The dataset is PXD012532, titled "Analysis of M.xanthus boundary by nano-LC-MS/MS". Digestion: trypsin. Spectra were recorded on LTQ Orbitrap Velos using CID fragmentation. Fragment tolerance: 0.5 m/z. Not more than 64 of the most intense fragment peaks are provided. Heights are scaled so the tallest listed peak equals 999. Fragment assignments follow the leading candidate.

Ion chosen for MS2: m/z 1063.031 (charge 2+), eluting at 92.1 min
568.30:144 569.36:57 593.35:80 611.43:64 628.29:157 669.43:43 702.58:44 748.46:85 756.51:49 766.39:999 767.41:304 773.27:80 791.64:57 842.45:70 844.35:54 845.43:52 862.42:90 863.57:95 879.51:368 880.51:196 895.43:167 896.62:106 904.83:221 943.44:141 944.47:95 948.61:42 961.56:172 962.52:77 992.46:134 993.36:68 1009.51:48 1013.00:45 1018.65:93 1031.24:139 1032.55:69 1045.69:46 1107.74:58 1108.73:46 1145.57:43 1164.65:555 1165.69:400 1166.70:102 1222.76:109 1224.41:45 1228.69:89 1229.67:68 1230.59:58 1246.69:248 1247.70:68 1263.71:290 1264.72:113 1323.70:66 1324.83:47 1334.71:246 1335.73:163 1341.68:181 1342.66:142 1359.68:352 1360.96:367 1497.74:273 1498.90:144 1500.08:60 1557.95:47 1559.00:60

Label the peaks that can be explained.
| m/z | ion |
|---|---|
| 568.30 | y5 |
| 669.43 | y6 |
| 766.39 | y7 |
| 879.51 | y8 |
| 992.46 | y9 |
| 1107.74 | y10 |
| 1164.65 | y11 |
| 1263.71 | y12 |
| 1334.71 | y13 |
| 1497.74 | y14 |
| 904.83 | y17^2 |
| 628.29 | b6 |
| 862.42 | b8 |
| 961.56 | b9 |
| 1246.69 | b12 |
| 1359.68 | b13 |
| 748.46 | y7-H2O |
| 895.43 | y17-H2O^2 |
| 773.27 | b7-H2O |
| 844.35 | b8-H2O |
| 943.44 | b9-H2O |
| 1228.69 | b12-H2O |
| 1341.68 | b13-H2O |
| 569.36 | y5 iso1 |
| 767.41 | y7 iso1 |
| 880.51 | y8 iso1 |
| 962.52 | b9 iso1 |
| 993.36 | y9 iso1 |
| 1108.73 | y10 iso1 |
| 1165.69 | y11 iso1 |
| 1247.70 | b12 iso1 |
| 1264.72 | y12 iso1 |
| 1335.73 | y13 iso1 |
| 1498.90 | y14 iso1 |

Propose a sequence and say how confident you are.
TSEPNVYAVGDIIPTPMLAH
Confidence: very high

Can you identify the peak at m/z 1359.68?
m/z 1359.68 is assigned as b13, that is, the first 13 residues (TSEPNVYAVGDII), charge 1+.

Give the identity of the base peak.
m/z 766.39 is labelled y7, which refers to the last 7 residues (PTPMLAH), charge 1+.

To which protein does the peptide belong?
Dihydrolipoyl dehydrogenase (lpdA, Q1D4M9), residues 301 to 320.

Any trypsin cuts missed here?
There are none.